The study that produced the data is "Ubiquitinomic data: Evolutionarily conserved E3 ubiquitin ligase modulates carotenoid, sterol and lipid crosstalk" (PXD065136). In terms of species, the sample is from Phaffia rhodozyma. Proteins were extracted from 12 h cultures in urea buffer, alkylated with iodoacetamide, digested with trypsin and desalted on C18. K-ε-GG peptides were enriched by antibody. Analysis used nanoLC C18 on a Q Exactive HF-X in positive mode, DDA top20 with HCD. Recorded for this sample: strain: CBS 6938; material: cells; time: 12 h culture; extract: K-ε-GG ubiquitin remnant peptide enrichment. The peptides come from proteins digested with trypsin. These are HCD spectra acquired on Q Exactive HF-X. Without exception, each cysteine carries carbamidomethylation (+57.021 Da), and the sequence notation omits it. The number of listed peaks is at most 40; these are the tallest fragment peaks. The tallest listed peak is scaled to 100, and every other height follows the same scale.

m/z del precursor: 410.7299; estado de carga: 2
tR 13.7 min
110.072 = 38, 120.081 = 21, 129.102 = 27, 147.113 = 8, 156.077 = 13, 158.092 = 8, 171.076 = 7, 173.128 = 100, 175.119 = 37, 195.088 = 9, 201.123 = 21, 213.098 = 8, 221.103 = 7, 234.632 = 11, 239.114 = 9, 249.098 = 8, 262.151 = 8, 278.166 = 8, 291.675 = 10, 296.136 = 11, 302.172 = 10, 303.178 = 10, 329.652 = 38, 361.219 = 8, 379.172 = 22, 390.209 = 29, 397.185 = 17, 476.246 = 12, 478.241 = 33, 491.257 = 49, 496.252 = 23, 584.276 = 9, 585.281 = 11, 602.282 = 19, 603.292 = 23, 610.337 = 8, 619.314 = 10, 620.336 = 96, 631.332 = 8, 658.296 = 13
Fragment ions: none made
Peptide call: unknown